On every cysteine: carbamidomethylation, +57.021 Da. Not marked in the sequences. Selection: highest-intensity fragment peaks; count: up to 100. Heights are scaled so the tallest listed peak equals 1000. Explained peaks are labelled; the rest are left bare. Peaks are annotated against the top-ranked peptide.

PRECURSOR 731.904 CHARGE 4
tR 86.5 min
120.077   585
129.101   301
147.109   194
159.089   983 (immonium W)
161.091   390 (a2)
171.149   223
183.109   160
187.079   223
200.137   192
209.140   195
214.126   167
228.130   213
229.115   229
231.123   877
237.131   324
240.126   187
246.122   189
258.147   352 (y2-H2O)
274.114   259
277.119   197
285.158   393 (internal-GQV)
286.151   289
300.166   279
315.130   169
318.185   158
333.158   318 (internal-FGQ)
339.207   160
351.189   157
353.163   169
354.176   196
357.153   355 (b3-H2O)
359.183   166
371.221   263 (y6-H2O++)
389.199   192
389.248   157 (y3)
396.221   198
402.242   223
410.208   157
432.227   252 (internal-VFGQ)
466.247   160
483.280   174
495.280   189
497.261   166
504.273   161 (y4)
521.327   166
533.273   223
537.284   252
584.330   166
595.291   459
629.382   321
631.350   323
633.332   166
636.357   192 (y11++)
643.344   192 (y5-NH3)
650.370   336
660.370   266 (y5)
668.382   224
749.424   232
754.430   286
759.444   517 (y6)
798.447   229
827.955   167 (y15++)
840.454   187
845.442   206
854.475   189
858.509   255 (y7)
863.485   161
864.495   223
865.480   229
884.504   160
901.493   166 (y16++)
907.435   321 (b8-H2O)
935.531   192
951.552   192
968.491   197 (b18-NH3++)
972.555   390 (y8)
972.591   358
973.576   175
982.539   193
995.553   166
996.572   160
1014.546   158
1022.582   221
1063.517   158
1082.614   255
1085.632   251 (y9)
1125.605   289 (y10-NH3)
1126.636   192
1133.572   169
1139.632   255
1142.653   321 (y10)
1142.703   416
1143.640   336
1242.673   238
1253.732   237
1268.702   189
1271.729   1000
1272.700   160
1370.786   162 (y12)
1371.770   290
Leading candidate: TSWLDGKHVVFGQVVEGLNVVRDIEK
Probability: 90%
Molecular formula: C132H210N36O39; Matched intensity: 28%; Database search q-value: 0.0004; Organism: Arabidopsis thaliana; Precursor neutral mass: 2923.587 Da; Stretches of unproven order: T1-V10, G12-V14, I24-K26

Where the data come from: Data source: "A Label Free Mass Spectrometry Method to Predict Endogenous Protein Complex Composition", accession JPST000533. The sample is from Arabidopsis thaliana. The enzyme used for digestion was trypsin.